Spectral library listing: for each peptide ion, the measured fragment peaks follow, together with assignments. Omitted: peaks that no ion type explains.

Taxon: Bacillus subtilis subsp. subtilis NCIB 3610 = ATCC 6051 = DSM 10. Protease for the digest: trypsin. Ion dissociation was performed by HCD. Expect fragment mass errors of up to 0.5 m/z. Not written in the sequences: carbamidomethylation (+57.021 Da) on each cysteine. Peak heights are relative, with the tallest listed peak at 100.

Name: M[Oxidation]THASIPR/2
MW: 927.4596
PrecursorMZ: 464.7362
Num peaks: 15
221.1 8 a2
232.0 8 b2-17
249.2 14 b2
272.3 36 y2 or y5^2+
340.8 100 y6^2+
358.0 8 a3
385.1 12 y3
386.2 16 b3
455.9 49 prec-18^2+
457.2 12 b4
472.3 48 y4
473.2 11 y4 13C
543.2 73 y5
680.3 37 y6
681.3 10 y6 13C
Confidence: almost certain

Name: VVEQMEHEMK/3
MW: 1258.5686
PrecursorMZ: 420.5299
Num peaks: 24
260.2 12 y2-18
278.1 80 y2
328.2 11 b3
402.7 48 y6^2+
407.2 30 y3
466.8 19 y7^2+
526.2 13 y4-18
527.2 44 y4-17
528.1 10 y4-17 13C
531.3 43 y8^2+
544.1 73 y4
545.1 31 y4 13C
580.9 44 y9^2+
655.2 35 y5-18
673.2 61 y5
674.3 15 y5 13C
804.2 100 y6
805.3 40 y6 13C
914.3 13 y7-18
915.3 47 y7-17
916.3 19 y7-17 13C
932.3 29 y7
933.4 19 y7 13C
1061.4 18 y8
Confidence: almost certain